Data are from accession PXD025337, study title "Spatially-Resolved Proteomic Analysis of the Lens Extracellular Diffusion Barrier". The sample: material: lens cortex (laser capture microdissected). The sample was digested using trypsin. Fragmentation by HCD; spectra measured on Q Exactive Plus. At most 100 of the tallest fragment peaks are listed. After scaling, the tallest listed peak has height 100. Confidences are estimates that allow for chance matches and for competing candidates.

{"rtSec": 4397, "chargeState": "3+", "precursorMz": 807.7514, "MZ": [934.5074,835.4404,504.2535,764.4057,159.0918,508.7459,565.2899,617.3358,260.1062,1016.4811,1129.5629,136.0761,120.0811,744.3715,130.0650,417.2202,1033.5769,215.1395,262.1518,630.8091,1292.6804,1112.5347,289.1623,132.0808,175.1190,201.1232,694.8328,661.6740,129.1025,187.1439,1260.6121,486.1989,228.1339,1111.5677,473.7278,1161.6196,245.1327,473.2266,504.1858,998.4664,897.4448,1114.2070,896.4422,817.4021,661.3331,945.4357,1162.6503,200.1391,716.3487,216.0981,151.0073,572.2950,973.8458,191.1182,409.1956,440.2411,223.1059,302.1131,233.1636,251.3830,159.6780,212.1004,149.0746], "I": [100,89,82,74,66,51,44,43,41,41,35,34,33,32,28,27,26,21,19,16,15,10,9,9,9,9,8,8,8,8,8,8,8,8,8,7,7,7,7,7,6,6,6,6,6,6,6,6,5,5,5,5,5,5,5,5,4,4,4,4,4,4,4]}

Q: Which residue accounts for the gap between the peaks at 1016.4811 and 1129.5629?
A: Gap: 113.0818 | Match: leucine or isoleucine (L/I) | Residue mass: 113.0841

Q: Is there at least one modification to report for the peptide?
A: Yes. Present: carbamidomethylation on C5.

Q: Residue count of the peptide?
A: Its length is 21 residues.

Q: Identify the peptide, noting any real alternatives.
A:
1. LSLNC(+57.02)TQQALMQVVAFLSQNR - 0.99

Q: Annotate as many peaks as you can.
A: [(120.0811, "Imm-F"), (175.1190, "y1"), (200.1391, "int LN-CO"), (201.1232, "b2"), (216.0981, "int SQ"), (228.1339, "int LN"), (245.1327, "int LM"), (260.1062, "int MQ"), (289.1623, "y2"), (417.2202, "y3"), (504.1858, "int NC(+57.02)TQ"), (504.2535, "y4"), (617.3358, "y5"), (764.4057, "y6"), (835.4404, "y7"), (934.5074, "y8"), (945.4357, "b8"), (998.4664, "b9-H2O"), (1016.4811, "b9"), (1033.5769, "y9"), (1111.5677, "b10-H2O"), (1112.5347, "b10-NH3"), (1129.5629, "b10"), (1260.6121, "b11"), (1292.6804, "y11")]

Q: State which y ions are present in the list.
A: y1, y2, y3, y4, y5, y6, y7, y8, y9 and y11.

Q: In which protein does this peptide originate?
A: NIF3-like protein 1 (NIF3L1, Q05B89), residues 209 to 229.

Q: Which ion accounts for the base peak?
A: The ion y8 accounts for m/z 934.5074: the last 8 residues (VAFLSQNR), charge 1+.

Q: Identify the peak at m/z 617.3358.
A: m/z 617.3358 = y5; the last 5 residues (LSQNR), charge 1+.